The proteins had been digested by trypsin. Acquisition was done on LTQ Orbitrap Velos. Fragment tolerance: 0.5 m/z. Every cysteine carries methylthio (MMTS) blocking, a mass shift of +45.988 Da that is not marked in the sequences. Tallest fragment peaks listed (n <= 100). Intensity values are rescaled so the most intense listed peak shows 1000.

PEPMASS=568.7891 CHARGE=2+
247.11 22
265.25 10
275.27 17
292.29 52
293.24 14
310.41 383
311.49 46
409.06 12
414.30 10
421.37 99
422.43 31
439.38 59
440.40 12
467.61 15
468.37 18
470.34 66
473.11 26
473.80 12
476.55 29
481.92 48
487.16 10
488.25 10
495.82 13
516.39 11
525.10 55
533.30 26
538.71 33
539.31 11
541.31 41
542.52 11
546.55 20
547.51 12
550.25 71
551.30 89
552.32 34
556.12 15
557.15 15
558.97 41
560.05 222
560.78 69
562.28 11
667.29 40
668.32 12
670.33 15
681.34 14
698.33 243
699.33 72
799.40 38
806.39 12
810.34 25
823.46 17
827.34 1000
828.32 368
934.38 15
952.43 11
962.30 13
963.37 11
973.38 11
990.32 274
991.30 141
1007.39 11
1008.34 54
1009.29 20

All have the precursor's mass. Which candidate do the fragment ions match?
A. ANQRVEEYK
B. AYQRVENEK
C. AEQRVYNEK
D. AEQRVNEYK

Which one? A, ANQRVEEYK. Ion types: b and y; matched: 12 for A, 3 for B, 5 for C and 10 for D.

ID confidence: 0.99
Fragment annotation:
- 310.41: y2 +YK
- 439.38: y3 +E
- 667.29: y5 +VE
- 533.30: y8(2+) +NQR
- 470.34: b4
- 698.33: b6 +VE
- 827.34: b7 +E
- 990.32: b8 +Y
- 421.37: y3-18
- 550.25: y4-18
- 810.34: b7-17
- 541.31: a5
- 799.40: a7
- 551.30: b5-18 or y4-17
- 560.05: precursor-18(2+)
- 422.43: y3-18 13C
- 440.40: y3 13C
- 668.32: y5 13C
- 699.33: b6 13C
- 828.32: b7 13C
- 991.30: b8 13C